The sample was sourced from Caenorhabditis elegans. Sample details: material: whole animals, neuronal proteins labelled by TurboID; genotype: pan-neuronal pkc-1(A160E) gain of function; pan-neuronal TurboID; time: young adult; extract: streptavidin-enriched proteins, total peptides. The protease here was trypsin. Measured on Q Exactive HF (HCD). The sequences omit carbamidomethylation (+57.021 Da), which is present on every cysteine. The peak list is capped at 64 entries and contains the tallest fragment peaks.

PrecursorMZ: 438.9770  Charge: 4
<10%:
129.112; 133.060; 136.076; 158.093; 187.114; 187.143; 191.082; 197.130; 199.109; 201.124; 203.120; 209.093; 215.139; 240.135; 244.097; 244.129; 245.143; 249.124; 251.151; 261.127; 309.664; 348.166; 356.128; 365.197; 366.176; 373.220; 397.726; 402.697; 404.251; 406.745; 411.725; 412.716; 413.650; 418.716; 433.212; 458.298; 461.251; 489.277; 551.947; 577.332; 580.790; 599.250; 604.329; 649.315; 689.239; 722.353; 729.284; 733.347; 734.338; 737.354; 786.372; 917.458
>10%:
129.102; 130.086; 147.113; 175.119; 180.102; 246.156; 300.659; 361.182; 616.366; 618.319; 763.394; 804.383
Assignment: VKDLHDQLADEKDAR
Reliability: 0.99
Alternatives: nothing close
Calculated mass: 1751.8802 Da
Explained intensity: 41%
Bond coverage: 11 of 14
Protein match: Myosin-2 (myo-2, P12845)
Residues: 1131-1145
Species: Caenorhabditis elegans
Order not fixed by the main ion series: K2-L4, D6-Q7
Matched peaks: 129.112 [immonium R], 158.093 [y_1-NH3], 175.119 [y_1], 245.143 [y_4²⁺], 246.156 [y_2], 300.659 [y_5-H2O²⁺], 309.664 [y_5²⁺], 361.182 [y_3], 366.176 [int(DLH)], 402.697 [y_7²⁺], 418.716 [b_7²⁺], 433.212 [y_11³⁺], 489.277 [y_4], 551.947 [y_14³⁺], 580.790 [y_10²⁺], 618.319 [y_5], 649.315 [y_11²⁺], 733.347 [y_6], 786.372 [y_7-H2O], 804.383 [y_7], 917.458 [y_8]